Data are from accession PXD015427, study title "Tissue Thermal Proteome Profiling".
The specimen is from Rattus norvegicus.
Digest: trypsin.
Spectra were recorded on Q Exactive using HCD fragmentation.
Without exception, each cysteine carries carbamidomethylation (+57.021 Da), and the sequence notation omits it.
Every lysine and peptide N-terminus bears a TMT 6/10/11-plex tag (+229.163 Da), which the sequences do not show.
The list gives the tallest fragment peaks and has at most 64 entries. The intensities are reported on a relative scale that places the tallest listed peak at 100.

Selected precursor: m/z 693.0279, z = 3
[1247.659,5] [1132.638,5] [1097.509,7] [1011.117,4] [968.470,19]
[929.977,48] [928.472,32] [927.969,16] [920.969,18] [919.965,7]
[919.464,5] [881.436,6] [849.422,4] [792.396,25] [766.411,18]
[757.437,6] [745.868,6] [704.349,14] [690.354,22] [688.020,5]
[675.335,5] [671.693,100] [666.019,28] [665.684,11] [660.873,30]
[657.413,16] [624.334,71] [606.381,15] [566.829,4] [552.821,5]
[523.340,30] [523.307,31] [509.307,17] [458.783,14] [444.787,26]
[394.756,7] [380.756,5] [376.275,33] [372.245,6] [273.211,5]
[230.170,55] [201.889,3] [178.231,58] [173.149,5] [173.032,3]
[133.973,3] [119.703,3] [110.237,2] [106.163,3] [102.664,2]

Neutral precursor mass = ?
The expression (m/z − 1.00728) × 3 evaluates to 2076.062 Da.

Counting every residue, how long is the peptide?
11 residues in total.

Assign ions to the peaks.
p-CH4SO 3+ at 671.693, b7 2+ at 624.334, cleaved tag at 230.170, y1 at 376.275, b5 2+ at 523.307, y2 at 523.340, y6-CH4SO at 968.470, y4-CH4SO at 766.411, y3-CH4SO at 606.381, b4 2+ at 458.783, b8 2+ at 704.349, y7-CH4SO at 1097.509, b3 2+ at 394.756, y5-CH4SO at 881.436, b7 at 1247.659, b6 at 1132.638, b6 2+ at 566.829

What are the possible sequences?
{"KSNQESDCM[+15.9949]FK": "99%"}

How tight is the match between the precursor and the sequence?
That is an error of +1.5 ppm, since the calculated m/z is 693.0269.

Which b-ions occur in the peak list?
b3, b4, b5, b6, b7 and b8.